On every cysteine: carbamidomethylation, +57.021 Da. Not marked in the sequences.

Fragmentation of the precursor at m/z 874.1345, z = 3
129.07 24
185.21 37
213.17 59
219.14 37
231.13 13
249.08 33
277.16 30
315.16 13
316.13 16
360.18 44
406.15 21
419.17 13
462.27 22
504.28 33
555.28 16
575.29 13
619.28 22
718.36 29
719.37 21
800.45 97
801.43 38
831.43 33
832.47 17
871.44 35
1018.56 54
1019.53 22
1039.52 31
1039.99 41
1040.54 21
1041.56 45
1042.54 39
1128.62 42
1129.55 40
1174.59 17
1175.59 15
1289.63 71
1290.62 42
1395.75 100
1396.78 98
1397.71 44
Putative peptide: EFFASEVVSTKPAVSPLLVDSLER (prob. 90%)
Mods: none; Backbone bonds with an ion: 8 of 23; From protein: Aminoglycoside phosphotransferase domain-containing protein (Tery_0221, Q119W5)
Peak assignments: 504.28: y4, 619.28: y5, 718.36: y6, 831.43: y7, 1041.56: y9, 1128.62: y10, 1395.75: y13, 277.16: b2, 406.15: b3-H2O, 249.08: a2, 832.47: y7 M+1, 1396.78: y13 M+1

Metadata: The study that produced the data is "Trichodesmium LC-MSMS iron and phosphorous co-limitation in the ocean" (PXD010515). Biological source: Trichodesmium erythraeum IMS101. Sample details: strain: IMS101. Proteolytic enzyme: trypsin. The mass spectrometer used for acquisition was Orbitrap Fusion. Fragment masses are of low resolution, good to about 0.5 m/z.